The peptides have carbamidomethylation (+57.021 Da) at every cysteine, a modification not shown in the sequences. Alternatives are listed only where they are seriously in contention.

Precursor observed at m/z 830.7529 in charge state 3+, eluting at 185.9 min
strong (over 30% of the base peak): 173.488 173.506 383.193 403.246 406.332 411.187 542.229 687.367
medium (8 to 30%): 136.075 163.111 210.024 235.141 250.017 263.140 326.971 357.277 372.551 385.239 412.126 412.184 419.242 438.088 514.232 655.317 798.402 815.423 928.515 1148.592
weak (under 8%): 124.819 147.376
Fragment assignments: y7 687.367 | y8 815.423 | y9 928.515 | y11 1148.592 | b4 411.187 | b5 542.229 | b6 655.317 | y8-NH3 798.402 | a4 383.193 | a5 514.232 | imm Y 136.075
Best hit: (-17.03)-QEGLMISASLLSEGYLQPAGDLSK (90%)
Modified residues: cyclisation to pyroglutamate on the N-terminus
Chemical formula: C109H176N26O38S
Neutral mass: 2489.237 Da
Residues the ladder does not order: Q1-L4, S7-E13, G14-Y15, P18-K24

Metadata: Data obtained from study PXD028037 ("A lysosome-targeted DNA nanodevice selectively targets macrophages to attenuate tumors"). This sample is of Mus musculus origin. Protein cleavage by trypsin. Peptides were fragmented with HCD and the spectra were recorded on Orbitrap Fusion Lumos.